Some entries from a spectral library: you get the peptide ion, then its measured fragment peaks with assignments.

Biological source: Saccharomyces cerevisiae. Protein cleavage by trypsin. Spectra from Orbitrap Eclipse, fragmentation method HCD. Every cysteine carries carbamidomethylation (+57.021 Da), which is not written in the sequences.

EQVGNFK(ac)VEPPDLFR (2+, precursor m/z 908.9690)
```text
'175.119','11' [y1]
'181.561','26'
'181.571','32'
'240.098','15' [b2-H2O]
'258.109','22' [b2]
'259.108','6'
'271.141','10' [int VGN]
'276.135','8'
'285.156','5' [int QVG]
'294.953','21'
'299.174','3'
'311.173','6'
'318.181','7' [int FK(ac)]
'322.188','4' [y2]
'339.167','10' [b3-H2O]
'351.204','3'
'357.177','7' [b3]
'369.217','4'
'387.167','5'
'396.189','4' [b4-H2O]
'405.178','9'
'418.209','5' [int VGNF]
'435.272','13' [y3]
'489.245','5' [int GNFK(ac)]
'511.218','8' [b5-NH3]
'518.260','5'
'529.239','5'
'550.300','4' [y4]
'571.287','5'
'657.301','15' [b6-H2O]
'675.311','4' [b6]
'687.379','15'
'718.355','3'
'727.378','6' [y6-NH3]
'735.337','5'
'737.353','3'
'744.405','100' [y6]
'753.351','5'
'781.343','7'
'810.378','4'
'827.345','4'
'829.393','4'
'873.446','37' [y7]
'940.462','13'
'972.516','40' [y8]
'975.450','5'
'982.493','3'
'990.500','4'
'1040.520','6'
'1072.528','5'
'1088.537','3'
'1101.590','5'
'1105.045','7'
'1142.621','31' [y9]
'1151.795','4'
'1161.588','6'
'1187.607','6'
'1216.632','5'
'1289.686','16' [y10]
'1345.637','5'
'1403.738','6' [y11]
'1460.756','29' [y12]
'1489.724','9'
'1559.812','11' [y13]
```
ID confidence: 99%

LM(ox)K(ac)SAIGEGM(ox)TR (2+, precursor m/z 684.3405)
```text
'124.117','6'
'126.092','45' [imm(K(ac)-NH3)]
'132.314','5'
'136.076','7'
'140.600','5'
'152.123','6'
'153.340','5'
'153.350','5'
'156.949','8'
'161.341','6'
'161.584','5'
'162.798','6'
'164.827','5'
'169.134','7'
'172.557','5'
'175.120','23' [y1]
'180.103','65'
'181.564','100'
'195.088','8'
'197.129','12' [b2-CH4SO]
'221.053','8'
'227.874','6'
'232.141','12'
'254.151','7' [int SAI-H2O]
'258.145','9'
'260.432','6'
'261.128','20' [b2]
'272.161','6' [int SAI]
'278.155','9'
'294.952','12'
'308.378','8'
'308.399','8'
'318.149','17'
'323.148','9'
'367.235','11' [b3-CH4SO]
'381.023','7'
'398.241','14'
'428.264','17'
'429.091','8'
'431.233','20' [b3]
'435.560','7'
'480.221','15' [y4]
'546.283','11'
'589.305','16' [b5]
'602.290','28' [y6-CH4SO]
'609.269','8' [y5]
'627.056','7'
'628.296','11'
'643.835','10'
'652.842','13'
'662.854','10'
'666.289','60' [y6]
'715.377','18' [y7-CH4SO]
'729.392','12'
'779.371','31' [y7]
'786.411','19' [y8-CH4SO]
'850.410','34' [y8]
'873.442','33' [y9-CH4SO]
'937.444','45' [y9]
'951.376','7'
'970.531','11'
'1043.548','35' [y10-CH4SO]
'1107.545','58' [y10]
'1285.863','8'
```
ID confidence: 99%

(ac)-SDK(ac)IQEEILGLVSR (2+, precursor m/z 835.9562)
```text
'171.113','3' [int LG]
'175.120','10' [y1]
'181.566','20'
'227.067','5' [b2-H2O]
'241.083','3'
'242.151','4' [int IQ]
'243.098','5'
'244.094','3'
'245.078','3' [b2]
'245.125','3' [y2-NH3]
'256.202','4' [int K(ac)I-CO]
'258.109','7' [int QE]
'262.104','18'
'262.152','29' [y2]
'284.198','4' [int K(ac)I]
'286.141','15' [int DK(ac)]
'294.953','7'
'303.178','6'
'314.136','4'
'361.220','38' [y3]
'369.141','3' [int QEE-H2O]
'370.125','3'
'371.193','4' [int IQE]
'379.163','4'
'383.157','6'
'387.152','14' [int QEE]
'397.173','25' [b3-H2O]
'412.258','3' [int K(ac)IQ]
'415.183','97' [b3]
'474.305','9' [y4]
'482.262','7'
'483.210','3'
'500.235','8' [int IQEE]
'500.274','7' [a4]
'510.257','6' [b4-H2O]
'528.268','39' [b4]
'531.326','65' [y5]
'563.318','5' [y10-H2O++]
'644.410','42' [y6]
'656.326','6' [b5]
'683.381','3'
'757.494','25' [y7]
'767.357','3' [b6-H2O]
'774.419','3'
'785.369','19' [b6]
'886.537','31' [y8]
'896.397','3' [b7-H2O]
'914.412','9' [b7]
'937.485','4'
'997.570','5' [y9-H2O]
'1015.580','47' [y9]
'1026.589','3'
'1027.493','4' [b8]
'1107.599','4'
'1108.598','5'
'1125.629','18' [y10-H2O]
'1126.617','29' [y10-NH3]
'1143.637','100' [y10]
'1221.683','4'
'1235.645','3'
'1236.652','3'
'1256.724','31' [y11]
'1348.727','3'
'1349.736','4'
```
ID confidence: 99%